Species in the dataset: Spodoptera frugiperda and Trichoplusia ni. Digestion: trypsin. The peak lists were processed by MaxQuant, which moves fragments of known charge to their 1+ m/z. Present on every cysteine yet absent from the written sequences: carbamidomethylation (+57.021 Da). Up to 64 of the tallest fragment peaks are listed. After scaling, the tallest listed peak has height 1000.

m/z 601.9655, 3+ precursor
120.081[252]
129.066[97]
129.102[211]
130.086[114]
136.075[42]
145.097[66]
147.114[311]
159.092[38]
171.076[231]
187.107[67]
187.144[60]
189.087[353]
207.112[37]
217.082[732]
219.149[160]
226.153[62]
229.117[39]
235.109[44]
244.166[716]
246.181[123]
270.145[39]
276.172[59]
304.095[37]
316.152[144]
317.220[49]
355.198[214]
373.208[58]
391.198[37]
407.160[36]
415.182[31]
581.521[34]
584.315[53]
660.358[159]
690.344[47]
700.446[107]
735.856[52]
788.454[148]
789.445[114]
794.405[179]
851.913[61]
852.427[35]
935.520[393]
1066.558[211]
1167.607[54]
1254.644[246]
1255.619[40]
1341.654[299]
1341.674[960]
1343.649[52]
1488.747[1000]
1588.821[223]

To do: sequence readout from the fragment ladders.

The precursor m/z of 601.9655 at charge 3+ translates to a neutral mass of 1802.875 Da.

For the y series, read from the C-terminus and start from water plus a proton (19.018):
y1 147.114: +128.096 = K
y2 246.181: +99.067 = V
y3 317.220: +71.039 = A
y 660.358: +343.138 = a gap, not read here
y 788.454: +128.096 = K
y 935.520: +147.066 = F
y 1066.558: +131.038 = M
y 1167.607: +101.049 = T
y 1254.644: +87.037 = S
y 1341.674: +87.030 = S
y 1488.747: +147.073 = F
Delta (MH+ - last y): 315.13 = a gap (could be E + W, in either order)

b ladder, starting at 1.007 for a proton, read from the N-terminus:
b2 217.082: +216.075 = a gap (could be D + T, or E + S, in either order)
b3 316.152: +99.070 = V

These steps get as far as [gap 216.075]VFSSTMFK[gap 343.138]AVK, leaving the gaps open.

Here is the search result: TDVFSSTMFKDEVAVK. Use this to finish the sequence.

216.075: TD, 216.075 by calculation
343.138: DEV, 343.138 by calculation
The peptide's calculated mass is 1802.876 Da.

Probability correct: 99%
Peak annotations: 147.114 [y1] | 246.181 [y2] | 317.220 [y3] | 660.358 [y6] | 788.454 [y7] | 935.520 [y8] | 1066.558 [y9] | 1167.607 [y10] | 584.315 [y10++] | 1254.644 [y11] | 1341.674 [y12] | 1488.747 [y13] | 794.405 [y14++] | 851.913 [y15++] | 217.082 [b2] | 316.152 [b3] | 129.102 [y1-H2O] | 130.086 [y1-NH3] | 189.087 [a2] | 207.112 [int FS-CO] | 229.117 [int EV] | 235.109 [int FS] | 276.172 [int FK] | 391.198 [int FKD] | 407.160 [int SSTM] | 415.182 [int DEVA] | 120.081 [F immonium]